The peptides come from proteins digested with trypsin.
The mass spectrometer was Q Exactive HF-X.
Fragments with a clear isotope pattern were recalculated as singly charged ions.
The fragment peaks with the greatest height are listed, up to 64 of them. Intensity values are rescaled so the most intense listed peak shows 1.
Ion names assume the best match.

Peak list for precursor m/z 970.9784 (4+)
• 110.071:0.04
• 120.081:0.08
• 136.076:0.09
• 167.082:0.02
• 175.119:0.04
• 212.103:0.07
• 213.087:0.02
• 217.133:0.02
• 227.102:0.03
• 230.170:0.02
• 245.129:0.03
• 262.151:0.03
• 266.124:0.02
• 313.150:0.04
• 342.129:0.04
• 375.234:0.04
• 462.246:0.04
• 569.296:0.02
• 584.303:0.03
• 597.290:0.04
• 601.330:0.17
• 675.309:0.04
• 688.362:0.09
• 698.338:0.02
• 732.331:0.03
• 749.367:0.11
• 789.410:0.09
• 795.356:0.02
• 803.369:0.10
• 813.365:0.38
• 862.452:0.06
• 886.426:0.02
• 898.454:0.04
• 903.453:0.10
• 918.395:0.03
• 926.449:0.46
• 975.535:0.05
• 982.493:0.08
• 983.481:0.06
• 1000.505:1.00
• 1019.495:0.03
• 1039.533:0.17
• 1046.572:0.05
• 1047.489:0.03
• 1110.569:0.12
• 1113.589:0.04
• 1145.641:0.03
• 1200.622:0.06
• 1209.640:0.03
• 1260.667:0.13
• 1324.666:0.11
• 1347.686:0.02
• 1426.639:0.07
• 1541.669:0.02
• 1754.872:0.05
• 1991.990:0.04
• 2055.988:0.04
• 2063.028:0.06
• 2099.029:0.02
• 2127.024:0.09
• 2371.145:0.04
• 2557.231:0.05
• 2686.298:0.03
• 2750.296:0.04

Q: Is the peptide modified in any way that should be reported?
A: Yes. The peptide carries the following: a TMT 6/10/11-plex tag on the N-terminus and oxidation on M1.

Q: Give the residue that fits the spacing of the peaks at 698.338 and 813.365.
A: The step is 115.027; aspartate (D) has residue mass 115.027 and matches it.

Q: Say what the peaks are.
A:
175.119  y1 +R
262.151  y2 +S
375.234  y3 +I
601.330  y5 +PE
688.362  y6 +S
789.410  y7 +T
903.453  y8 +N
1000.505  y9 +P
1113.589  y10 +L
1200.622  y11 +S
1347.686  y12 +F
1754.872  y15 +PFY
2557.231  y23
597.290  b3 +(+229.16)-M(+15.99)GY
698.338  b4 +T
813.365  b5 +D
926.449  b6 +I
1039.533  b7 +L
1110.569  b8 +A
1209.640  b9 +V
1324.666  b10 +D
2055.988  b17
2127.024  b18 +A
2371.145  b20 +PF
584.303  y5-NH3
886.426  y8-NH3
982.493  y9-H2O
983.481  y9-NH3
749.367  b5-CH4SO
795.356  b5-H2O
862.452  b6-CH4SO
975.535  b7-CH4SO
1046.572  b8-CH4SO
1145.641  b9-CH4SO
1260.667  b10-CH4SO
1991.990  b17-CH4SO
1019.495  b17-H2O++
2063.028  b18-CH4SO
2750.296  b23-H2O
569.296  a3
898.454  a6
2099.029  a18
212.103  PN internal
213.087  DP internal
217.133  PF-CO internal
227.102  EP internal
245.129  PF internal
266.124  HGA internal
313.150  PNT internal
342.129  PDE internal
462.246  PVHGA internal
675.309  PDEPVH internal
110.071  immonium H
120.081  immonium F
136.076  immonium Y
230.170  cleaved tag

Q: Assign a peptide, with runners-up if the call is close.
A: (+229.16)-M(+15.99)GYTDILAVDPDEPVHGAPFYFSLPNTSPEISR (prob. 99%)

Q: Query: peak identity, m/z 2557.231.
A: Peak m/z 2557.231 -> y23: the last 23 residues (PDEPVHGAPFYFSLPNTSPEISR), charge 1+.